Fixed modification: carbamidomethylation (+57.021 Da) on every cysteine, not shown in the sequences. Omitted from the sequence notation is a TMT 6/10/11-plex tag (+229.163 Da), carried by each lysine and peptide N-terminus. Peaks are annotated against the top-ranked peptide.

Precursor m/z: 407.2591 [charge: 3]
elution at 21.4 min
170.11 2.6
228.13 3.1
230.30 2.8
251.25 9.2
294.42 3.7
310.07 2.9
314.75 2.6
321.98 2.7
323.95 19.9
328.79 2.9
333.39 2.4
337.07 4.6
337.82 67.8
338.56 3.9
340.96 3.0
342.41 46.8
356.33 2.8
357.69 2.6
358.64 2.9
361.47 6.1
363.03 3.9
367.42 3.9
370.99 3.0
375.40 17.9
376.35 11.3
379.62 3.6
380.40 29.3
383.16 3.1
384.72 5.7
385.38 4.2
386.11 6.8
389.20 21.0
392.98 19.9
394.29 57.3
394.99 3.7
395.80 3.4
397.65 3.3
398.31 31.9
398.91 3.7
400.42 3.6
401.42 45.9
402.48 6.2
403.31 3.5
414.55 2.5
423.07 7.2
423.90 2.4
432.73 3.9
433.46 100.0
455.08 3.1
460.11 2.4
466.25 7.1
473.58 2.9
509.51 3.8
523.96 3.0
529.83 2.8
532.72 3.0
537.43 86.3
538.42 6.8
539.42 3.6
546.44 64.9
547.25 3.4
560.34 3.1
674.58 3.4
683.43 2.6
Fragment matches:
337.82: b(4)++
342.41: y(4)++
394.29: b(5)++
400.42: b(2)
401.42: parent-H2O+++
433.46: y(2)
537.43: b(3)
538.42: b(3) iso1
546.44: y(3)
547.25: y(3) iso1
674.58: b(4)
683.43: y(4)
Suggested sequence: LGHHLGK
Reliability: 0.95
Chemical formula: C50[13C]8H96N14[15N]2O12 | Theoretical neutral mass: 1218.7603 Da | Error: -3.9 ppm | Intensity explained: 60% | Cleavages seen: 4 of 6 | Neutral mass: 1218.755 Da | Cleavage: one end was not made by the enzyme

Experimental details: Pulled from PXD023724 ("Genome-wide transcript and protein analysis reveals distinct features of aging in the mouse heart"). The sample derives from Mus musculus. Cross-sectional aging study of hearts from genetically diverse Diversity Outbred mice at 6, 12 and 18 months of age, combining transcriptome and TMT proteome data to find age-related changes and genetic loci modulating them. Ten mice of mixed age and sex were labelled per TMT 10-plex batch, and each batch was fractionated. Sample conditions: strain: Diversity Outbred; material: heart; mixed in run: 10 mice of ages 6, 12 and 18 months, both sexes. The proteins were cleaved with trypsin. Fragmentation was carried out by CID, with Orbitrap Fusion as the instrument. Fragment tolerance: 0.5 m/z.